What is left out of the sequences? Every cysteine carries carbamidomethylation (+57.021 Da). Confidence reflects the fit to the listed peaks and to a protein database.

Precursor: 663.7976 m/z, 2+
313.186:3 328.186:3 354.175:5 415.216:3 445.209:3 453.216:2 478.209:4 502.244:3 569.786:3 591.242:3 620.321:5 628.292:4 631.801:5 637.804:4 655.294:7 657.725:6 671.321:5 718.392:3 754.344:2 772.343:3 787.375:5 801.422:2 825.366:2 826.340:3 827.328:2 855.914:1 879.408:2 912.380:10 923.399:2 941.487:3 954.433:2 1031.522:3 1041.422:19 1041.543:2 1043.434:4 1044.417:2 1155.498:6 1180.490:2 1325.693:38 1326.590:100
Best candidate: AK[hydroxyisobutyryl]ESWEM[Oxidation]DTK - 85%
Molecular formula: C56H87N13O22S
Theoretical neutral mass: 1325.5809 Da
Share of listed intensity explained: 54%
Bond coverage: 5 of 9
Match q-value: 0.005
Taxon: Mus musculus
Residues whose order the peaks leave open: W5-T9
Labelled peaks:
y7: 912.38
y8: 1041.42
y9^2: 628.29
b3: 415.22
b4: 502.24
b9: 1180.49
precursor-CH4SO^2: 631.80
precursor-NH3^2: 655.29
precursor: 1326.59

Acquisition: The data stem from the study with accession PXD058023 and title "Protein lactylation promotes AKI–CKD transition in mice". In terms of species, the sample is from Mus musculus. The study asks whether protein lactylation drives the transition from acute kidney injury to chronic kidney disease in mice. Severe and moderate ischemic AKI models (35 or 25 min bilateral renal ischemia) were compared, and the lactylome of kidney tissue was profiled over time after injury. Conditions of this sample: material: kidney. Digestion protease: trypsin. Analysis was carried out on timsTOF Pro. Charge deconvolution was applied to those fragments whose charge was readable.